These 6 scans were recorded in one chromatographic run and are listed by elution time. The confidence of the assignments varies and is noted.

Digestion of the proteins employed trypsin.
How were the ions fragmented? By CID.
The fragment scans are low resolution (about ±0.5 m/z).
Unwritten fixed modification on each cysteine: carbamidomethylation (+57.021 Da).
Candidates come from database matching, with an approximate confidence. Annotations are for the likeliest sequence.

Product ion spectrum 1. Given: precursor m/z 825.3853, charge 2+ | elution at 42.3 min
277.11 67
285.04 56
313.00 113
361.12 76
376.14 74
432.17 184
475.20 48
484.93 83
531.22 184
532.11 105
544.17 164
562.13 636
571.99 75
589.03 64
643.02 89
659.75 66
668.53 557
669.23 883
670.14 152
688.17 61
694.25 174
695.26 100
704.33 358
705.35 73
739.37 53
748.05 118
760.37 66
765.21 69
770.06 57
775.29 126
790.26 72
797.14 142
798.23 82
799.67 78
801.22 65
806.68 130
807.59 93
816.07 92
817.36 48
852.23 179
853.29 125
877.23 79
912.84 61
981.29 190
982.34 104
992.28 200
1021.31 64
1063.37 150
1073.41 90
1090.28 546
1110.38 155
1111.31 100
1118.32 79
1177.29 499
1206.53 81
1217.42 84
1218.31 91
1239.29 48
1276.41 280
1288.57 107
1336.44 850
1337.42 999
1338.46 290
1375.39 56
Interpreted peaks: 361.12 (y3), 432.17 (y4), 531.22 (y5), 694.25 (y6), 765.21 (y7), 852.23 (y8), 981.29 (y9), 1110.38 (y10), 1239.29 (y11), 1336.44 (y12), 669.23 (y12²⁺), 704.33 (y13²⁺), 313.00 (b4), 797.14 (b8), 1118.32 (b11), 1217.42 (b12), 1288.57 (b13), 659.75 (y12-H2O²⁺), 285.04 (a4), 816.07 (parent-H2O²⁺), 695.26 (y6 13C), 798.23 (b8 13C), 853.29 (y8 13C), 982.34 (y9 13C), 1111.31 (y10 13C)
Shortlist:
* LGAAPEEESAYVAGER picked at isotope +1 0.80

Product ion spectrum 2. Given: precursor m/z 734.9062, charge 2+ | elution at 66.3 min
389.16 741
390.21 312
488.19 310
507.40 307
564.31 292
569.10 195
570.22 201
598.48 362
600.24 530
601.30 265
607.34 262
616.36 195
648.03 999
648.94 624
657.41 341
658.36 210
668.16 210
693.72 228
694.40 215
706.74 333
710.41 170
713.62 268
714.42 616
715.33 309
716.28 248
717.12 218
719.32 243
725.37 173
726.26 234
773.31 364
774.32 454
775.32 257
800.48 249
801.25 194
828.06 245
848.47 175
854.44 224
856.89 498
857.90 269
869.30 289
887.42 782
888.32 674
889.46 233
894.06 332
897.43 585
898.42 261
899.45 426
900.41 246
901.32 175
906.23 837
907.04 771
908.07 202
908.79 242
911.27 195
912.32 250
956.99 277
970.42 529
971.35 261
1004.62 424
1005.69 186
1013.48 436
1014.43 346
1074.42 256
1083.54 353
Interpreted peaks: 600.24 (y6), 899.45 (y9), 970.42 (y10), 1083.54 (y11), 570.22 (b6), 869.30 (b9), 668.16 (b7-NH3), 601.30 (y6 13C), 900.41 (y9 13C), 971.35 (y10 13C)
Shortlist:
* GN(+0.98)NVLADAIPITAAK 0.50
* GNN(+0.98)VLADAIPITAAK 0.15

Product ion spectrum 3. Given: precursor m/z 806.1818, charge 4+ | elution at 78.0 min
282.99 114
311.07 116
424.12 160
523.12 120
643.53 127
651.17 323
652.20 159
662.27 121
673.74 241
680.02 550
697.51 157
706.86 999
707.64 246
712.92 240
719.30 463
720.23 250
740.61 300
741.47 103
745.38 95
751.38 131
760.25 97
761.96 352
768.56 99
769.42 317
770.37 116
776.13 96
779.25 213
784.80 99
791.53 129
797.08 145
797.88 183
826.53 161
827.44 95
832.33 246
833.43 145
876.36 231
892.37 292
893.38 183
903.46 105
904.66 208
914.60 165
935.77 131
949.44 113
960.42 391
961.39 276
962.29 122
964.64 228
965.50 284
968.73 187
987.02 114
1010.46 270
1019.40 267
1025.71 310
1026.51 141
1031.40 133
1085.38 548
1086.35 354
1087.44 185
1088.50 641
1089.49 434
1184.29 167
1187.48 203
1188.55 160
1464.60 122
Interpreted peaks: 1085.38 (y9), 643.53 (y11²⁺), 740.61 (b13²⁺), 769.42 (b14²⁺), 826.53 (b15²⁺), 904.66 (b17²⁺), 1019.40 (b19²⁺), 680.02 (b19³⁺), 712.92 (b20³⁺), 751.38 (b21³⁺), 876.36 (b16²⁺ or b24³⁺), 968.73 (b18²⁺ or y18-H2O²⁺), 1025.71 (b9 or b28³⁺), 1086.35 (y9 13C)
Shortlist:
* KNIILEEGKEILVGDVGQTVDDPYTTFVK picked at isotope +1 0.75

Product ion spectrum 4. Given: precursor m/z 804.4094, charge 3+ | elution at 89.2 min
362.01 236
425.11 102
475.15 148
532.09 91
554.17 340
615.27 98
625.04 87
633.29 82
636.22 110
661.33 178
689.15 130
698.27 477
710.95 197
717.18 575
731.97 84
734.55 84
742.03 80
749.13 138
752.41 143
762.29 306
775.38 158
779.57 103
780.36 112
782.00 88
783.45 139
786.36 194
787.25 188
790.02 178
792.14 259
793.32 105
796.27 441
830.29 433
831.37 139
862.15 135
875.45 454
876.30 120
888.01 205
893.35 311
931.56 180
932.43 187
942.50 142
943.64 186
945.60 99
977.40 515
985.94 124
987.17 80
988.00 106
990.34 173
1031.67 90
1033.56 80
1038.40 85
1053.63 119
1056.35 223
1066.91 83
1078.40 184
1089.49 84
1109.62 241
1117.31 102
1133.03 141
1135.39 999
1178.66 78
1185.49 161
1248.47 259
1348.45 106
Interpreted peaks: 636.22 (y5), 990.34 (y8), 1089.49 (y9), 734.55 (b7), 661.33 (b12²⁺), 710.95 (b13²⁺), 775.38 (b14²⁺), 945.60 (b17²⁺), 1066.91 (b19²⁺), 1133.03 (b20²⁺)
Shortlist:
* LESGHLPSMQQLVQILDNEMK picked at isotope +1 0.40

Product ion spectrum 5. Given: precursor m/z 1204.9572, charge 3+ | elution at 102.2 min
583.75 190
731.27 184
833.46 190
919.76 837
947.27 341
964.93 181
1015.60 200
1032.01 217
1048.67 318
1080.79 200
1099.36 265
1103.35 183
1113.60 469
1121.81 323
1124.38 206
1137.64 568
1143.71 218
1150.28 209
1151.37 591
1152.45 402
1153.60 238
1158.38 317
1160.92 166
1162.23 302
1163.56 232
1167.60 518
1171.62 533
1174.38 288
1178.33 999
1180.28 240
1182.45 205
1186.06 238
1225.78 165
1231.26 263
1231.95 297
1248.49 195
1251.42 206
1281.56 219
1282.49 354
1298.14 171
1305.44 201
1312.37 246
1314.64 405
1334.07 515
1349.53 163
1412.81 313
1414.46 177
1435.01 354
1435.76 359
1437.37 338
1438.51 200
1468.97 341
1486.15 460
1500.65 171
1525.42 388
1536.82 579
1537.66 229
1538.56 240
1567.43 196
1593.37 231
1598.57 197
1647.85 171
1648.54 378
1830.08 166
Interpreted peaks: 731.27 (y7), 1167.60 (y11), 1282.49 (y12), 1231.95 (y25²⁺), 1305.44 (y26²⁺), 1334.07 (y27²⁺), 1435.76 (y29²⁺), 1486.15 (y30²⁺), 1536.82 (y31²⁺), 1593.37 (y32²⁺), 1162.23 (y35³⁺), 947.27 (b9), 1151.37 (b11), 1248.49 (b12), 1647.85 (b17), 1648.54 (b33²⁺), 964.93 (b20-H2O²⁺), 1124.38 (y23-H2O²⁺ or y34³⁺), 1152.45 (b11 13C)
Shortlist:
* KLDALTTGFGFPVGAATLADEVGVDVAQ(+0.98)HVAEDLGK 0.70
* KLDALTTGFGFPVGAATLADEVGVDVAQHVAEDLGK picked at isotope +1 0.10

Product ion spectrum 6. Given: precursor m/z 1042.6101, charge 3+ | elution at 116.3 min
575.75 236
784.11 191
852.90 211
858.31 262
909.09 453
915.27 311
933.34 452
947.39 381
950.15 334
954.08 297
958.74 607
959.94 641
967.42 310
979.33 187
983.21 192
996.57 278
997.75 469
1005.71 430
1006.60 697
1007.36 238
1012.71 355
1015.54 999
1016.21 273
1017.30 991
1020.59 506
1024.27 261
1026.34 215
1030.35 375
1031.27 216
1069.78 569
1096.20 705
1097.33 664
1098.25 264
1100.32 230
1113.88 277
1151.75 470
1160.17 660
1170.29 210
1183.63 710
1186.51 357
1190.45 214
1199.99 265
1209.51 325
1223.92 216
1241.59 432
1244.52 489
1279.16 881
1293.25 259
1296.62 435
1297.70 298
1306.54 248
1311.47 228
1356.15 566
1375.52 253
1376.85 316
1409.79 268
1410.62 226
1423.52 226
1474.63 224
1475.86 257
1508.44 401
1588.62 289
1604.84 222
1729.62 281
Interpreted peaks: 1209.51 (y11), 1296.62 (y12), 1409.79 (y13), 997.75 (y18²⁺), 1279.16 (y22²⁺), 852.90 (y22³⁺), 1244.52 (b10), 1375.52 (b11), 1474.63 (b12), 858.31 (b14²⁺), 915.27 (b15²⁺), 958.74 (b16²⁺), 1015.54 (b17²⁺), 1376.85 (b24²⁺), 1297.70 (y12 13C), 1410.62 (y13 13C)
Shortlist:
* LRALDFTQWLMVLKISLPVIGLDELLK picked at isotope +1 0.75
* LRALDFTQ(+0.98)WLMVLKISLPVIGLDELLK 0.10